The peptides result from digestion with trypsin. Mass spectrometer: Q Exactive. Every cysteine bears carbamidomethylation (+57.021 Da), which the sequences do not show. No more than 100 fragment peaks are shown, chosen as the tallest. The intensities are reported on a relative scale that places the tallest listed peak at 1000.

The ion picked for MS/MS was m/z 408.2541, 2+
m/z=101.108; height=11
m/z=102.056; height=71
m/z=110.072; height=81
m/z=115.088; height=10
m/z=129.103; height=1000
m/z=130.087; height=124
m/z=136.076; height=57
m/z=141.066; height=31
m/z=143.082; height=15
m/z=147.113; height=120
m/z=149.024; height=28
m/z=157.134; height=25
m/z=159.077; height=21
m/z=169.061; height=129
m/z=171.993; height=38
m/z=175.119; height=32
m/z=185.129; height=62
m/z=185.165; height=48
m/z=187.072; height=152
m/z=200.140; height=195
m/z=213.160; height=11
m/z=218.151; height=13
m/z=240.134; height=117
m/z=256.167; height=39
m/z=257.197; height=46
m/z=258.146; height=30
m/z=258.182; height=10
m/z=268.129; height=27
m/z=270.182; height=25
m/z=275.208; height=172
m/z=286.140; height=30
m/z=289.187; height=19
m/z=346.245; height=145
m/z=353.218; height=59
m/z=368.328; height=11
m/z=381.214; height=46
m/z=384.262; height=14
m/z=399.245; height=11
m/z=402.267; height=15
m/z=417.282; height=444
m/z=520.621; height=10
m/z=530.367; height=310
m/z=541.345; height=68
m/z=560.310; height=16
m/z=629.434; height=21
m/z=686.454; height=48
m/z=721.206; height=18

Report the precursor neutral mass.
Multiplying (m/z − 1.00728) by 2 gives a neutral mass of 814.494 Da.

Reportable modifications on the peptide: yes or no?
None.

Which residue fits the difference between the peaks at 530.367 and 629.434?
A residue mass of 99.068, that of valine (V), matches the observed gap of 99.067.

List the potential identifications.
EGVLAAKK - secure, 99%

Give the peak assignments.
m/z 101.108: K immonium
m/z 102.056: a1+
m/z 115.088: AA-CO internal
m/z 129.103: y1-H2O+
m/z 130.087: y1-NH3+
m/z 143.082: AA internal
m/z 147.113: y1+
m/z 157.134: LA-CO internal
m/z 159.077: a2+
m/z 169.061: b2-H2O+
m/z 185.129: LA internal
m/z 185.165: VL-CO internal
m/z 187.072: b2+
m/z 200.140: AK internal
m/z 213.160: VL internal
m/z 256.167: LAA internal
m/z 257.197: y2-H2O+
m/z 258.146: a3+
m/z 258.182: y2-NH3+
m/z 268.129: b3-H2O+
m/z 270.182: GVL internal
m/z 275.208: y2+
m/z 286.140: b3+
m/z 346.245: y3+
m/z 381.214: b4-H2O+
m/z 384.262: LAAK internal
m/z 399.245: precursor-H2O++
m/z 417.282: y4+
m/z 530.367: y5+
m/z 629.434: y6+
m/z 686.454: y7+

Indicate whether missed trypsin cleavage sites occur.
After K7; 1 in total.